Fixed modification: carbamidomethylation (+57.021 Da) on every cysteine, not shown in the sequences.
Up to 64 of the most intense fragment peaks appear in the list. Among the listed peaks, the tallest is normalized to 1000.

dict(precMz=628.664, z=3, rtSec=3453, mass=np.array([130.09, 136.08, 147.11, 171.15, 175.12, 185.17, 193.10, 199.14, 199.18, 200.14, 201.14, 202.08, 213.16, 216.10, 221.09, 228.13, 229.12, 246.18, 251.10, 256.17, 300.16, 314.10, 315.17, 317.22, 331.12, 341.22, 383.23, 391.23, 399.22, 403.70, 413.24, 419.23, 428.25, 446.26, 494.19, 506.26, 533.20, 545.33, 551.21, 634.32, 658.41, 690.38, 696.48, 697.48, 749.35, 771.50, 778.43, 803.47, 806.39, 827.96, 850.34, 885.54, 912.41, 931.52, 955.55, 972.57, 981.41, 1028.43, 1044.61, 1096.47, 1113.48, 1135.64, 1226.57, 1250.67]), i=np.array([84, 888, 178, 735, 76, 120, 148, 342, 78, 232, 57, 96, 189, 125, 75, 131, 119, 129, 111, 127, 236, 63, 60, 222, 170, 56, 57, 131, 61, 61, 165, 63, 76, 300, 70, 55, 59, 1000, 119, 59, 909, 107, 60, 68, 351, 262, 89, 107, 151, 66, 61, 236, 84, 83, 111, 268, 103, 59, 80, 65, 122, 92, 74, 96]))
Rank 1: VVGYSQDYSNLIVEAVK
Probability correct: 99%
Alternatives: n/a
Theoretical neutral mass: 1882.9676 Da | Intensity explained: 85% | From protein: Glutamate/aspartate ABC transporter substrate-binding protein (GPY51_11870, A0A6L9JJC4) | Protein positions: 57-73 | Precursor neutral mass: 1882.970 Da | Residues whose order the peaks leave open: none
Fragment assignments: y1-17 at 130.09 | immonium Y at 136.08 | y1 at 147.11 | a2 at 171.15 | internal IV-28 at 185.17 | internal GY-28 at 193.10 | b2 at 199.14 | internal NL-28 at 200.14 | internal NL-28 M+1 at 201.14 | internal SN at 202.08 | internal IV at 213.16 | internal SQ at 216.10 | internal GY at 221.09 | internal NL at 228.13 | internal VE at 229.12 | y2 at 246.18 | internal YS at 251.10 | b3 at 256.17 | internal VEA at 300.16 | internal SNL at 315.17 | y3 at 317.22 | internal SQD at 331.12 | internal NLI at 341.22 | a4 at 391.23 | internal VEAV at 399.22 | internal IVEA at 413.24 | b4 at 419.23 | y4-18 at 428.25 | y4 at 446.26 | internal YSQD at 494.19 | b5 at 506.26 | y5 at 545.33 | b6 at 634.32 | y6 at 658.41 | b7 at 749.35 | y7 at 771.50 | y8 at 885.54 | b8 at 912.41 | y9-17 at 955.55 | y9 at 972.57 | b10 at 1113.48 | y10 at 1135.64 | b11 at 1226.57 | y11 at 1250.67

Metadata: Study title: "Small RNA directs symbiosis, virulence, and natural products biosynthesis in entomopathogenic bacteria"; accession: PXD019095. Material from Photorhabdus laumondii was analysed. The digestion used trypsin. The instrument used was Q Exactive.